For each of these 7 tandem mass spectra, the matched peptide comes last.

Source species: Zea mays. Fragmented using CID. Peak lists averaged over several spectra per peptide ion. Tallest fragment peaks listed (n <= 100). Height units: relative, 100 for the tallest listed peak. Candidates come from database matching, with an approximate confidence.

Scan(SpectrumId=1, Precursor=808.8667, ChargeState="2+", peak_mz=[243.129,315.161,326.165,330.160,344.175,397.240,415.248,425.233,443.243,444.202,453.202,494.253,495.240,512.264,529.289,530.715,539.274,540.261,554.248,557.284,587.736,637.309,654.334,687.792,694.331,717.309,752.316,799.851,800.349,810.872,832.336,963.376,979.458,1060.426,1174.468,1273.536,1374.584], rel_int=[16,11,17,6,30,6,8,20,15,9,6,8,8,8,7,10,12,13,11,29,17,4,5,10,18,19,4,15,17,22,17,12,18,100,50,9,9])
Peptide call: IETVNPMDYTYDR
Probability correct: 0.99
Peak assignments: y3 (453.202); y4 (554.248); y5 (717.309); y6 (832.336); y7 (963.376); y8 (1060.426); y8^2+ (530.715); y9 (1174.468); y9^2+ (587.736); y10 (1273.536); y11 (1374.584); y11^2+ (687.792); y12^2+ (752.316); b2 (243.129); b3 (344.175); b4 (443.243); b5 (557.284); b6 (654.334); b3-H2O (326.165); b4-H2O (425.233); b5-H2O (539.274); b5-NH3 (540.261); b6-NH3 (637.309); a4 (415.248); a5 (529.289); parent-H2O^2+ (799.851); parent-NH3^2+ (800.349); int TVN (315.161); int ETV (330.160); int ETVN (444.202)

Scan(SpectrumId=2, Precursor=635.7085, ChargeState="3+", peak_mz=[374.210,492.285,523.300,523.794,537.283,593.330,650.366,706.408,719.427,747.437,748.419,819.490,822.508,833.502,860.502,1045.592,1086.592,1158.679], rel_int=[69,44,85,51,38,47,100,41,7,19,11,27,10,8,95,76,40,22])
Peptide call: IRPPWPLPEILTFVAR
Probability correct: 0.90
Peak assignments: y4 (492.285); y5 (593.330); y6 (706.408); y7 (819.490); y9 (1045.592); y9^2+ (523.300); y10 (1158.679); b5 (650.366); b6 (747.437); b6^2+ (374.210); b7 (860.502); b9 (1086.592); a6 (719.427); int RPPW (537.283); y9^2+ iso1 (523.794)

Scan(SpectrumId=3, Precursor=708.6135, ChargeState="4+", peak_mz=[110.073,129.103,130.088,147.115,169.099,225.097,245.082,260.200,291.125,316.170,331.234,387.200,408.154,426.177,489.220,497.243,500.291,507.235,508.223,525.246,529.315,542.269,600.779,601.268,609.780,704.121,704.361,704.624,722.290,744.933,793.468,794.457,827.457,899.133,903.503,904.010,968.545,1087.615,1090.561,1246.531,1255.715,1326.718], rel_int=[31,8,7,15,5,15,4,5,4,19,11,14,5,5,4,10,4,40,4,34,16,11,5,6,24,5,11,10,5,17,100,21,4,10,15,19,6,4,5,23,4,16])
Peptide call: HSNSVKDEEGYPAFALVNRVTGEAIK
Probability correct: 0.90
Peak assignments: y1 (147.115); y2 (260.200); y3 (331.234); y14^2+ (744.933); y15^2+ (793.468); y15^3+ (529.315); y17^2+ (903.503); b2 (225.097); b4 (426.177); b5 (525.246); b11 (1246.531); y1-H2O (129.103); y1-NH3 (130.088); y5-NH3 (500.291); b4-H2O (408.154); b5-H2O (507.235); b5-NH3 (508.223); a5 (497.243); parent-H2O^4+ (704.121); parent-NH3^4+ (704.361); int PA (169.099); int DE (245.082); int PAF (316.170); int PAFA (387.200); immonium H (110.073); y17^2+ iso1 (904.010)

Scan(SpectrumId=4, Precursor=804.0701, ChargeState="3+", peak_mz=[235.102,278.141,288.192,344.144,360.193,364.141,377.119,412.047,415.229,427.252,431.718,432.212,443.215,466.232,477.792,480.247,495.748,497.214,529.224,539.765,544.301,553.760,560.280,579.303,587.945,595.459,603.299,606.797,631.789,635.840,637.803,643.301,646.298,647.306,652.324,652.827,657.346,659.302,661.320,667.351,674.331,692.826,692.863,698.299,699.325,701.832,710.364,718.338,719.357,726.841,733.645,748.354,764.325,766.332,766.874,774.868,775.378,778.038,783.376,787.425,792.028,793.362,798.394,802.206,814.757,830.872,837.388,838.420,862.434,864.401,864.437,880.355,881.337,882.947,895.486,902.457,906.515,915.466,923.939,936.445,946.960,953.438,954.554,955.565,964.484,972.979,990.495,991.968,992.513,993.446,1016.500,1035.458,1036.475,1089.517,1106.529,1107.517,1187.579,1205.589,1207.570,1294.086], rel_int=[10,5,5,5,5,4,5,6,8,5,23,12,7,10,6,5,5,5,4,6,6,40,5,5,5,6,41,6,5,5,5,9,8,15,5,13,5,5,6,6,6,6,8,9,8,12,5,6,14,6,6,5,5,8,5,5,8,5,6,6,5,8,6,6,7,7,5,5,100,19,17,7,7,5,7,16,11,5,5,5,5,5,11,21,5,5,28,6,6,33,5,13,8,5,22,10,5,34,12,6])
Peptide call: ITQSTDFAELVSQQPWLSTMK
Probability correct: 0.99
Peak assignments: y2 (278.141); y4 (466.232); y5 (579.303); y7 (862.434); y7^2+ (431.718); y8 (990.495); y8^2+ (495.748); y10^2+ (603.299); y11^2+ (652.827); y15^2+ (882.947); b6 (646.298); b7 (793.362); b8 (864.401); b9 (993.446); b10 (1106.529); b11 (1205.589); y6-NH3 (748.354); b7-H2O (775.378); b10-NH3 (1089.517); b11-H2O (1187.579); parent-NH3^3+ (798.394); int TDF (364.141); int VSQQ (443.215); b10 iso1 (1107.517)

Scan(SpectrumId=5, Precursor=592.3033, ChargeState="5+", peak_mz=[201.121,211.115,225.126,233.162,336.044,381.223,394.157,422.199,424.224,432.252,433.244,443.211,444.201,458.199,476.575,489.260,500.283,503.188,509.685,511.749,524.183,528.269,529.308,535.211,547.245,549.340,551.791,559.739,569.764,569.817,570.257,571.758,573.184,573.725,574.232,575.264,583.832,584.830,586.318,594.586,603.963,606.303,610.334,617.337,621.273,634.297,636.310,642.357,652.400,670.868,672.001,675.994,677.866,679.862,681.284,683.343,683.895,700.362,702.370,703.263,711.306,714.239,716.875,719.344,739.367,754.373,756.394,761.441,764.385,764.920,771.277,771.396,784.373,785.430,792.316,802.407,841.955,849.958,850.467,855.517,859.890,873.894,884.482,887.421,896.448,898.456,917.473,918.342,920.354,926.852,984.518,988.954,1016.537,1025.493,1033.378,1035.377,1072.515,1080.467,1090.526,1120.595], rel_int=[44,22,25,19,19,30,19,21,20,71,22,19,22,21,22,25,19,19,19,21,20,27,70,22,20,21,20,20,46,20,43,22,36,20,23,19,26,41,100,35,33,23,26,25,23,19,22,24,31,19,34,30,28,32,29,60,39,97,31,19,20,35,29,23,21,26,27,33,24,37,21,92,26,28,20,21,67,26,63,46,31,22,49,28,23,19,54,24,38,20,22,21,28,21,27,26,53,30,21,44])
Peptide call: IDMGC[+57.0215]HIDGFIAVVAHTHVIANGPVTGR
Probability correct: 0.90
Peak assignments: y4 (432.252); y5 (529.308); y6 (586.318); y7 (700.362); y8 (771.396); y9 (884.482); y11 (1120.595); y13^2+ (679.862); y15^2+ (764.920); y17^2+ (849.958); b6 (714.239); b10^2+ (573.725); y7-NH3 (683.343); y8-NH3 (754.373); y11-H2O^2+ (551.791); y13-H2O^2+ (670.868); y15-NH3^2+ (756.394); b11-H2O^2+ (621.273); b16-H2O^2+ (859.890); a2 (201.121); b10^2+ iso1 (574.232)

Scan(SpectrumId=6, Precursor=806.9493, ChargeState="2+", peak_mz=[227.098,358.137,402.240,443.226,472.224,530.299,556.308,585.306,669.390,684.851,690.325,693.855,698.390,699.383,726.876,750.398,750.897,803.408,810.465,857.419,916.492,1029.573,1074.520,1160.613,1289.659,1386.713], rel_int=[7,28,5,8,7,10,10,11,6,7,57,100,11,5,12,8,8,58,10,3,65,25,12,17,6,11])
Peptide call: ILPEMILIC[+57.0215]QNLR
Probability correct: 0.99
Peak assignments: y3 (402.240); y4 (530.299); y5 (690.325); y6 (803.408); y7 (916.492); y8 (1029.573); y9 (1160.613); y10 (1289.659); y11 (1386.713); y11^2+ (693.855); y12^2+ (750.398); b7 (810.465); y11-H2O^2+ (684.851); int PE (227.098); int PEM (358.137); y12^2+ iso1 (750.897)

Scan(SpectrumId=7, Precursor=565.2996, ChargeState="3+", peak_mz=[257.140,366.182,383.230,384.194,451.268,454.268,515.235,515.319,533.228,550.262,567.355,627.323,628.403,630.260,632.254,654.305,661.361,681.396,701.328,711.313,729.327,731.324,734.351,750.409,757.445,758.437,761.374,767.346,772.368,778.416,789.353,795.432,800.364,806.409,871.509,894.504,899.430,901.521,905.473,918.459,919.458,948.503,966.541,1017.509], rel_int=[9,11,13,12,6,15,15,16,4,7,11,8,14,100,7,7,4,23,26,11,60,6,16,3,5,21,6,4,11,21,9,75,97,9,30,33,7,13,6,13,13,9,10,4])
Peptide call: HFVMDVAVNNIAHVK
Probability correct: 0.99
Peak assignments: y3 (383.230); y4 (454.268); y5 (567.355); y6 (681.396); y7 (795.432); y8 (894.504); b3 (384.194); b4 (515.235); b5 (630.260); b6 (729.327); b7 (800.364); b8 (899.430); y7-NH3 (778.416); y9-NH3 (948.503); b3-H2O (366.182); b6-H2O (711.313); a2 (257.140); a6 (701.328); a7 (772.368)